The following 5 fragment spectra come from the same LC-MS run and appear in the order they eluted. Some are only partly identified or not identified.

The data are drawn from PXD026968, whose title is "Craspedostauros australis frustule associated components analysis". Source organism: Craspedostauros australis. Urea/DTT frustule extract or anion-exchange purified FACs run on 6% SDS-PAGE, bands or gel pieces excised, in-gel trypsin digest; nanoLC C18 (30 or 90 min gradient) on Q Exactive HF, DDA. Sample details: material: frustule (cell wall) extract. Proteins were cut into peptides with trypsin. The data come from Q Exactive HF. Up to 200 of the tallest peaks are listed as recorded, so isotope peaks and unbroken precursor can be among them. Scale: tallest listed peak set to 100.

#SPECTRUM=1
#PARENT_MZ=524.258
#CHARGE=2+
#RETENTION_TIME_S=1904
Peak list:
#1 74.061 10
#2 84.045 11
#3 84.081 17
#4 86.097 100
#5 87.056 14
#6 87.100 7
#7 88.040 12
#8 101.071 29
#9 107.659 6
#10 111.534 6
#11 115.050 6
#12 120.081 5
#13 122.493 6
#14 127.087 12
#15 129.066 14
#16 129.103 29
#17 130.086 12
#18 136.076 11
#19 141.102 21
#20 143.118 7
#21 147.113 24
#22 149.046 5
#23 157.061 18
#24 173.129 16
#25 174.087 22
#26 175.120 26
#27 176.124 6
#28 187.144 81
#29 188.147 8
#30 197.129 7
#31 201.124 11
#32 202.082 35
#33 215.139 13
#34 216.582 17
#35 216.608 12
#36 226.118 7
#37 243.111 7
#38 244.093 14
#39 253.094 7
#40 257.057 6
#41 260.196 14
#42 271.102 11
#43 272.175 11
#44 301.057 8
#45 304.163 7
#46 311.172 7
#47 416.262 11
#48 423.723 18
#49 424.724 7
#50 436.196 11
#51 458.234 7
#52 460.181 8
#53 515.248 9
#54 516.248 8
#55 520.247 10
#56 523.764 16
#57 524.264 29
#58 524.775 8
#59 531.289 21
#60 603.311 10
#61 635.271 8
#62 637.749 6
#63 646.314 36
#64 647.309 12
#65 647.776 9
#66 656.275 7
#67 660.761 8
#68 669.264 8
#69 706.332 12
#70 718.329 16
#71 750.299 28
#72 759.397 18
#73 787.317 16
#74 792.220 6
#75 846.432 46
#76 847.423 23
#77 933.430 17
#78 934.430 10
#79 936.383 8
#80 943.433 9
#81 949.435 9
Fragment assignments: y_1 at 175.120, y_4 at 416.262, y_5 at 531.289, y_6 at 646.314, y_7 at 759.397, y_8 at 846.432, y_8 2+ at 423.723, b_2 at 202.082, y_9-H2O 2+ at 458.234, b_3-H2O at 271.102, a_1 at 87.056, a_2 at 174.087, parent-H2O 2+ at 515.248, immonium L/I at 86.097, immonium D at 88.040, immonium L/I iso1 at 87.100, y_1 iso1 at 176.124
Putative peptide: NSSLDDAAVR - probable, 95%
PTMs: none
Monoisotopic mass: 1046.4993 Da

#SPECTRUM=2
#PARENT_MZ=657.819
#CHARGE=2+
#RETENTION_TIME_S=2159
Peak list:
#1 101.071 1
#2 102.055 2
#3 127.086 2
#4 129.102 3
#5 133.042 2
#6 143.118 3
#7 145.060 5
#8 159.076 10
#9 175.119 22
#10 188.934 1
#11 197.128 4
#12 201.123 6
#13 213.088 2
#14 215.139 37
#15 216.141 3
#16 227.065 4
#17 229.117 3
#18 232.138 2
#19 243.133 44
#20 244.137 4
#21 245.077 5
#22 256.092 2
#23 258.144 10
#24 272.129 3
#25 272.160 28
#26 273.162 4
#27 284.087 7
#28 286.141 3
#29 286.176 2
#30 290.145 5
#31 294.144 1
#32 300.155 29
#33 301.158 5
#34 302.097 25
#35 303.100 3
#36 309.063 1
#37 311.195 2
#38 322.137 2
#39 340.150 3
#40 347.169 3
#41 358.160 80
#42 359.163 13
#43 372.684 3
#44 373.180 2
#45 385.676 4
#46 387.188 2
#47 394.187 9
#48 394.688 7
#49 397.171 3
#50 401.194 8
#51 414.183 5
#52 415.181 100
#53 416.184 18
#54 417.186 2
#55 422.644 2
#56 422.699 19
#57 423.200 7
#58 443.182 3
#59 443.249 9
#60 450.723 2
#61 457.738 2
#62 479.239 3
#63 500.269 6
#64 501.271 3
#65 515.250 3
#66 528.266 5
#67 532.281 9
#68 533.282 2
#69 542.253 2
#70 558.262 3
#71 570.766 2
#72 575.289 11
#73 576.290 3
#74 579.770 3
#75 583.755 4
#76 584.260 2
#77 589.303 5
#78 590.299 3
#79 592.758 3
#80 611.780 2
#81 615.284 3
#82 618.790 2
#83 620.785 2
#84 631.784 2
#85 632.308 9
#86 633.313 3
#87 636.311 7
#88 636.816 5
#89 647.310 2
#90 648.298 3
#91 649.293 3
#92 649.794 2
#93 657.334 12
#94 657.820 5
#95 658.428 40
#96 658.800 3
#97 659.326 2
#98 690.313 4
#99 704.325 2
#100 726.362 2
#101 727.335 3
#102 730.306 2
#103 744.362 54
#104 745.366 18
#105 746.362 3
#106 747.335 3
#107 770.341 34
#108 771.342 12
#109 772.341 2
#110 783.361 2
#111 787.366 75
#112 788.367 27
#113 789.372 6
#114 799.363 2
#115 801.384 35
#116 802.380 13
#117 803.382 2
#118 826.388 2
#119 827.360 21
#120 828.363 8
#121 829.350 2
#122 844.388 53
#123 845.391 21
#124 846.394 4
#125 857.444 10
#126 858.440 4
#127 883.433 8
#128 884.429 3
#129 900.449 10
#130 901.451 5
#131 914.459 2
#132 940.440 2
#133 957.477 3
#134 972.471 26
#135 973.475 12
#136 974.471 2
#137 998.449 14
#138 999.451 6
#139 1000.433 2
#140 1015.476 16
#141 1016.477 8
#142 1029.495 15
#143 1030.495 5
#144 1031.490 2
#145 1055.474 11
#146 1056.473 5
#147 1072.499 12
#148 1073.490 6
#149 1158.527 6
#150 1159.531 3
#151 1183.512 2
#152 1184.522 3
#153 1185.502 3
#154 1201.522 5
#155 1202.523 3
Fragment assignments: none
Putative peptide: none found

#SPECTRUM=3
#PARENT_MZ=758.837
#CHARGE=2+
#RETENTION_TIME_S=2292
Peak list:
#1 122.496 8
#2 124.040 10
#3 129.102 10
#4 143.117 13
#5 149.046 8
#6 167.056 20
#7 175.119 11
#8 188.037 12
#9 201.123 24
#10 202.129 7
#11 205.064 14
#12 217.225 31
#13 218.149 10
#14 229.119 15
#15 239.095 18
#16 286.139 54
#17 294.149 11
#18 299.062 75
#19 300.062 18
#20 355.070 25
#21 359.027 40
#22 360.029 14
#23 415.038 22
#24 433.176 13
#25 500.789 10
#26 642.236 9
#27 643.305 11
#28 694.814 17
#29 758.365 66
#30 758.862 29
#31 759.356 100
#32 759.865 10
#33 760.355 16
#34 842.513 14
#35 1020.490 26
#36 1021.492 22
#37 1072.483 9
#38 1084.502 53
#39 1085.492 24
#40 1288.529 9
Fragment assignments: y_2 at 294.149, y_9 at 1084.502, b_2 at 229.119, b_3 at 286.139, b_4 at 433.176, y_1-H2O at 129.102, a_2 at 201.123, a_2 iso1 at 202.129
Putative peptide: DIGM(ox)PENSYTVM(ox)K - favoured, 70%

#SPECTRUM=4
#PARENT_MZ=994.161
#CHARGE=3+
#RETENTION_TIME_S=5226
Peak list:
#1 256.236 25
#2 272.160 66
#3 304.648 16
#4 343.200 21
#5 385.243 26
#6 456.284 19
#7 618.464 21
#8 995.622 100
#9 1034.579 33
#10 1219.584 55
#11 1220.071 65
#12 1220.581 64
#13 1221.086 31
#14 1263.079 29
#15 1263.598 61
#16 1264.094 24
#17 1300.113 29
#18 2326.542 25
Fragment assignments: y_9 at 1034.579, y_21 2+ at 1219.584, y_22 2+ at 1263.079, b_3 at 272.160, b_4 at 385.243, b_5 at 456.284
Putative peptide: SALLASPDLQSYFAC(cam)HANPMALFNTIK - uncertain, 60%

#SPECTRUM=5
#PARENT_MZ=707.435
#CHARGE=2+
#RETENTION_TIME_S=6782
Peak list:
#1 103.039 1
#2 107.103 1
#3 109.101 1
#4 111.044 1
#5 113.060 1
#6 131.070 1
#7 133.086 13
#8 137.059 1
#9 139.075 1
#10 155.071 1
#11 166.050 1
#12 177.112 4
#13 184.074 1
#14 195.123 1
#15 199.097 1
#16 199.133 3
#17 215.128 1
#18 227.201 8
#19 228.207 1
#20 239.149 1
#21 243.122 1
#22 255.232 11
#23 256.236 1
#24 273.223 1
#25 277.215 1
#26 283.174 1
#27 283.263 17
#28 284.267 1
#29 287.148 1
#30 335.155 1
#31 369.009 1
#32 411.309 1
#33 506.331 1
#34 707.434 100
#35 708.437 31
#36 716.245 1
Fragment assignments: none
Putative peptide: none found